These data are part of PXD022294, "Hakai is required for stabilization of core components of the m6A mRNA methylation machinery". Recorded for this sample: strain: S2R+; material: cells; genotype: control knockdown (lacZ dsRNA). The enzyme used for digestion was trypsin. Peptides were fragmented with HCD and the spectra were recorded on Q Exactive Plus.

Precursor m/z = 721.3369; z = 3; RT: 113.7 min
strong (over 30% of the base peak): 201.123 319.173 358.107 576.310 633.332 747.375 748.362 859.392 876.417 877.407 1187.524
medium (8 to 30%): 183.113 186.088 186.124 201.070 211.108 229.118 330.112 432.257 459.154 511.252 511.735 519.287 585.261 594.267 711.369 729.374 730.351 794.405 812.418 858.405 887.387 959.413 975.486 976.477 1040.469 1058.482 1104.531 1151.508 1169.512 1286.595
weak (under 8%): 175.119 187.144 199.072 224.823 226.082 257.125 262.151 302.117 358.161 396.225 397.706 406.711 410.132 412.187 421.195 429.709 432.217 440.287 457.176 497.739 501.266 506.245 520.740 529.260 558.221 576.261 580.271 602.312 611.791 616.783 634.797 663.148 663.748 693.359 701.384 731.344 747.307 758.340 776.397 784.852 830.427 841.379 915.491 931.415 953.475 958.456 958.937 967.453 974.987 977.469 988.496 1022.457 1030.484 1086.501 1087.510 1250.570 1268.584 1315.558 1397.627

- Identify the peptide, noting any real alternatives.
  EVGKDSLTC[Nethylmaleimide]EVENGGSLGSR (0.99)

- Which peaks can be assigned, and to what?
  175.119 [y1] | 186.124 [internal GK] | 201.123 [a2] | 211.108 [b2-H2O] | 229.118 [b2] | 262.151 [y2] | 302.117 [internal TC[Nethylmaleimide]-CO] | 319.173 [y3] | 330.112 [internal TC[Nethylmaleimide]] | 358.107 [internal C[Nethylmaleimide]E] | 358.161 [internal EVE] | 396.225 [b4-H2O] | 406.711 [b8-H2O^2] | 429.709 [y9-H2O^2] | 432.257 [y4] | 457.176 [internal C[Nethylmaleimide]EV] | 459.154 [internal TC[Nethylmaleimide]E] | 501.266 [a5] | 511.252 [b5-H2O] | 519.287 [y5] | 520.740 [b9-H2O^2] | 529.260 [b5] | 558.221 [internal TC[Nethylmaleimide]EV] | 576.310 [y6] | 585.261 [b10-H2O^2] | 594.267 [b10^2] | 633.332 [y7] | 634.797 [b11-H2O^2] | 701.384 [a7] | 711.369 [b7-H2O] | 729.374 [b7] | 730.351 [y8-NH3] | 747.375 [y8] | 784.852 [b14-H2O^2] | 812.418 [b8-H2O] | 830.427 [b8] | 858.405 [y9-H2O] | 859.392 [y9-NH3] | 876.417 [y9] | 958.456 [y10-NH3] | 958.937 [y18-NH3^2] | 967.453 [y18^2] | 975.486 [y10] | 1030.484 [a9] | 1040.469 [b9-H2O] | 1058.482 [b9] | 1087.510 [y11-NH3] | 1104.531 [y11] | 1169.512 [b10-H2O] | 1187.524 [b10] | 1268.584 [b11-H2O] | 1286.595 [b11] | 1315.558 [y12-NH3] | 1397.627 [b12-H2O]

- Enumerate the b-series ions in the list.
  b2, b5, b7, b8, b9, b10 and b11.